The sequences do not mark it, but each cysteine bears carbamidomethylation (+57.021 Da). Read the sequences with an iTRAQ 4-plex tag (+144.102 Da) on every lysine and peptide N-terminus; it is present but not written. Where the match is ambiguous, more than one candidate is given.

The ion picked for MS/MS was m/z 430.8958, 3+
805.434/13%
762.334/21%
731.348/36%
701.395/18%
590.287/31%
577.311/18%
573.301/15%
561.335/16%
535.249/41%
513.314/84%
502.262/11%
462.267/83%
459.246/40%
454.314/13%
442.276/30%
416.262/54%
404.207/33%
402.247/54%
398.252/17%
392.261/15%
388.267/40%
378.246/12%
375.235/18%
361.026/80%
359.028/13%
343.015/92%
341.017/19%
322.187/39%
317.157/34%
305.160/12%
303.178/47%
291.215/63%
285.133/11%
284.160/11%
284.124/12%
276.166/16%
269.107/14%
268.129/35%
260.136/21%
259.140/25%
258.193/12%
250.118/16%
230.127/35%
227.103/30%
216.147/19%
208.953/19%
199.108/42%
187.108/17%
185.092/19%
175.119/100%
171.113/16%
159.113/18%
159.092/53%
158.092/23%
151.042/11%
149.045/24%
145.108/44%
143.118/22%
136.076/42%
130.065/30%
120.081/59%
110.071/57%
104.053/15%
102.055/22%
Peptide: ASLLGDMHFR
Chance of being right: 0.99
Modifications: only the fixed ones | Theoretical neutral mass: 1289.6672 Da | Mass error: -1.3 ppm | Bond coverage: 8 of 9 | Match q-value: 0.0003 | Source protein: RNA-binding protein FXR2 (Fxr2, Q9WVR4) | Location: 191-200 | Measured neutral mass: 1289.666 Da
Peak identities:
104.053: imm M
110.071: imm H
120.081: imm F
145.108: cleaved tag
158.092: y1-NH3+
175.119: y1+
216.147: b1+
230.127: y3++
303.178: b2+
305.160: y2-NH3+
322.187: y2+
388.267: a3+
398.252: b3-H2O+
416.262: b3+
459.246: y3+
590.287: y4+
701.395: b6+
762.334: y6+

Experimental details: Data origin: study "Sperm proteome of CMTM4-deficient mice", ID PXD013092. The biological source of the sample is Mus musculus. Recorded for this sample: material: sperm; itraq mix: Cmtm4 knockout and wild type. Digest: trypsin. Mass spectrometer: Q Exactive.